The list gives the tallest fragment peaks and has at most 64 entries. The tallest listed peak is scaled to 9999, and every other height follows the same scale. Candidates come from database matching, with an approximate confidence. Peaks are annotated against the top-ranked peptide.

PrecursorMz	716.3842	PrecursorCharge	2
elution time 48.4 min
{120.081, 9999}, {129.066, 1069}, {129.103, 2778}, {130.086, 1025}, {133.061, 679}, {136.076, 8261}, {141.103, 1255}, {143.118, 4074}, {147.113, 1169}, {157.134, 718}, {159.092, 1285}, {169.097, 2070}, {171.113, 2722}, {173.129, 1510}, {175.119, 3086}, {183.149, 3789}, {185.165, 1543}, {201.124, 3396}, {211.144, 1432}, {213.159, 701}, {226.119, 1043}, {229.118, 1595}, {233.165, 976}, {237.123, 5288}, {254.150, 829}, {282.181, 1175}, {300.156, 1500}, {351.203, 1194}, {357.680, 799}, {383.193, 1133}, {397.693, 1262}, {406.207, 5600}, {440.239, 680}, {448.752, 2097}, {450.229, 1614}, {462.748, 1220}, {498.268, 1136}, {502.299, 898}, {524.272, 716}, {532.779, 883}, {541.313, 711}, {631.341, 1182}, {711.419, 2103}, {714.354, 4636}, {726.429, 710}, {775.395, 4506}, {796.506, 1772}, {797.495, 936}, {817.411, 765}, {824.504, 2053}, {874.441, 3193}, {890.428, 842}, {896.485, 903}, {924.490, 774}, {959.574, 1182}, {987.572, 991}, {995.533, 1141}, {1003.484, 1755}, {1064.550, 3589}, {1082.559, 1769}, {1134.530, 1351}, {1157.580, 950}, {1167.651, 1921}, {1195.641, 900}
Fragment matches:
| m/z | ion |
|---|---|
| 120.081 | imm. F |
| 237.123 | y2 |
| 282.181 | int PIA |
| 357.680 | b7^2 |
| 397.693 | b8-NH3^2 |
| 406.207 | b8^2 |
| 462.748 | b9^2 |
| 498.268 | b10^2 |
| 532.779 | b11-H2O^2 |
| 714.354 | b7 |
| 924.490 | b9 |
| 995.533 | b10 |
| 1064.550 | b11-H2O |
| 1082.559 | b11 |
| 1167.651 | a12 |
| 1195.641 | b12 |
Best candidate: GRPTSTNPIASIFA 0.80
Observed mass: 1430.754 Da

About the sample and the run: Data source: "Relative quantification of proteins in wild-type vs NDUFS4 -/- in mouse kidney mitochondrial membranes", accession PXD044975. Material from Mus musculus was analysed. The proteins had been digested by trypsin. Spectra were recorded on Q Exactive HF using HCD fragmentation.